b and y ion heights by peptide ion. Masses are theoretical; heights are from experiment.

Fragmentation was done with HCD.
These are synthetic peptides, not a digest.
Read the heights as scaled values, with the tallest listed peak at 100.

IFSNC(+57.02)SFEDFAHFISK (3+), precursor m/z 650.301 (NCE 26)
147.113 9 y1
234.145 29 y2
261.160 54 b2
316.182 8 y5++
347.229 11 y3
425.235 7 y7++
494.297 18 y4
631.356 15 y5
664.320 12 y11++
702.393 9 y6
744.335 30 y12++
801.356 21 y13++
801.838 34 b13++
844.872 100 y14++
849.462 15 y7
918.406 53 y15++
964.489 13 y8
1093.531 17 y9
1240.600 14 y10
1327.632 8 y11
1455.600 6 b12

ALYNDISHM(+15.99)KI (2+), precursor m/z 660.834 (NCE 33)
132.102 7 y1
185.128 100 b2
260.197 24 y2
348.192 16 b3
407.232 45 y3
487.242 16 y8++
544.291 32 y4
568.774 61 y9++
577.262 17 b5
625.316 13 y10++
631.323 81 y5
744.407 38 y6
859.434 45 y7
914.437 5 b8
973.477 78 y8
1136.541 68 y9

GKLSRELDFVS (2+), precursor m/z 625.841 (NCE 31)
106.050 5 y1
186.124 20 b2
205.118 20 y2
299.208 4 b3
352.187 3 y3
392.737 4 b7++
450.251 45 b8++
523.785 100 b9++
542.341 3 b5
573.319 65 b10++
597.330 3 y10++
671.383 4 b6
784.468 12 b7
865.441 3 y7
899.495 44 b8
952.473 13 y8
1046.563 75 b9
1065.557 20 y9
1145.631 4 b10

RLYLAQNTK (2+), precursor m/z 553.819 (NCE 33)
147.113 64 y1
248.160 49 y2
270.192 10 b2
309.192 9 b5++
362.203 27 y3
433.256 21 b3
480.767 7 b8++
490.262 6 y4
546.340 64 b4
561.299 12 y5
617.377 96 b5
674.383 7 y6
745.436 100 b6
837.446 7 y7
859.478 73 b7
960.526 19 b8

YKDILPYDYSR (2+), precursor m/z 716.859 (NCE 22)
292.166 29 b2
407.193 15 b3
425.214 8 y3
520.277 21 b4
540.241 1 y4
633.361 52 b5
635.327 12 y10++
703.305 3 y5
730.413 1 b6
800.357 100 y6
913.441 30 y7
1008.504 4 b8
1026.526 9 y8
1141.552 36 y9

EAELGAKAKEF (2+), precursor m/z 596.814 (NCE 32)
166.086 22 y1
201.087 44 b2
295.129 8 y2
330.130 64 b3
375.711 9 y7++
423.224 17 y3
432.253 25 y8++
443.214 4 b4
449.753 6 b9++
494.261 19 y4
496.774 23 y9++
514.275 26 b10++
532.293 16 y10++
571.272 5 b6
622.356 24 y5
693.393 17 y6
750.414 100 y7
770.404 12 b8
863.499 48 y8
898.499 14 b9
992.541 22 y9
1027.542 6 b10
1063.578 3 y10

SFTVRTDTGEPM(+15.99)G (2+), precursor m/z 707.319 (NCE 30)
223.075 10 y2
235.108 5 b2
320.127 100 y3
336.155 2 b3
591.325 3 b5
596.286 3 b11++
807.400 6 b7
908.447 4 b8
965.469 4 b9
979.415 1 y9
1078.483 1 y10
1094.511 79 b10
1179.531 3 y11

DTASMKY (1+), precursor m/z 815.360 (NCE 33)
217.082 32 b2
288.119 24 b3
310.176 100 y2
375.151 72 b4
441.217 32 y3
506.192 7 b5
528.249 22 y4
599.286 9 y5
700.333 14 y6

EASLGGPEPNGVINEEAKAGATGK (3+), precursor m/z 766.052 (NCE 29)
147.113 3 y1
201.087 9 b2
204.134 4 y2
288.119 19 b3
305.182 7 y3
376.219 2 y4
401.203 2 b4
433.241 9 y5
458.225 2 b5
504.278 11 y6
515.246 2 b6
538.273 3 y11++
594.815 6 y12++
632.373 5 y7
644.349 2 y13++
672.859 5 y14++
703.410 8 y8
729.881 3 y15++
741.341 2 b8
778.407 100 y16++
832.452 7 y9
842.929 4 y17++
891.455 28 y18++
919.966 23 y19++
948.477 48 y20++
961.495 6 y10
1005.019 6 y21++
1048.535 4 y22++
1075.538 15 y11
1108.527 1 b12
1188.622 19 y12
1287.690 2 y13
1335.654 1 b14
1344.712 6 y14
1458.755 2 y15
1555.807 7 y16

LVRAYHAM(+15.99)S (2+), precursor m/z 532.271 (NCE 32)
106.050 2 y1
213.160 2 b2
253.085 19 y2
324.122 10 y3
369.261 6 b3
370.714 100 b6++
406.232 91 b7++
440.298 4 b4
461.181 5 y4
479.750 39 b8++
603.361 26 b5
740.420 56 b6
811.457 26 b7
851.383 4 y7

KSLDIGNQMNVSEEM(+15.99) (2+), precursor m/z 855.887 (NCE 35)
166.053 100 y1
216.134 4 b2
295.096 30 y2
329.218 8 b3
424.138 3 y3
428.730 9 b8++
444.245 26 b4
511.170 12 y4
557.329 30 b5
600.806 4 b11++
610.239 3 y5
614.351 7 b6
728.394 13 b7
773.364 4 b14++
856.452 29 b8
987.493 6 b9
1101.536 12 b10
1200.604 5 b11

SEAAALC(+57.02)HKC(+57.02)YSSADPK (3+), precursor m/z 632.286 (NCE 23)
217.082 6 b2
244.166 54 y2
288.119 3 b3
359.156 1 b4
646.282 1 b11++
676.790 2 y11++
733.332 3 y12++
768.850 6 y13++
804.369 6 y14++
826.346 100 b15++
839.887 16 y15++

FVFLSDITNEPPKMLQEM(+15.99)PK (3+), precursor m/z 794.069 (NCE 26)
244.166 6 y2
247.144 48 b2
394.213 27 b3
507.297 3 b4
520.244 1 y4
607.817 12 y10++
648.302 1 y5
709.356 3 b6
729.360 4 y12++
779.884 18 y13++
836.426 13 y14++
892.427 1 y7
893.939 18 y15++
937.455 80 y16++
993.997 42 y17++
1067.532 100 y18++
1117.066 3 y19++
1117.547 5 b19++
1214.627 10 y10

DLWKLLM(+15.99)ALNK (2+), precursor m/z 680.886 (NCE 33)
147.113 39 y1
229.118 26 b2
261.156 83 y2
374.240 17 y3
415.198 35 b3
445.277 24 y4
458.752 11 b7++
473.791 28 y8++
494.270 4 b8++
543.293 9 b4
566.831 72 y9++
592.312 30 y5
623.373 22 y10++
656.377 43 b5
705.396 63 y6
769.461 20 b6
818.480 100 y7
916.496 9 b7
946.575 63 y8
987.533 22 b8
1100.617 11 b9
1132.655 17 y9
1214.660 7 b10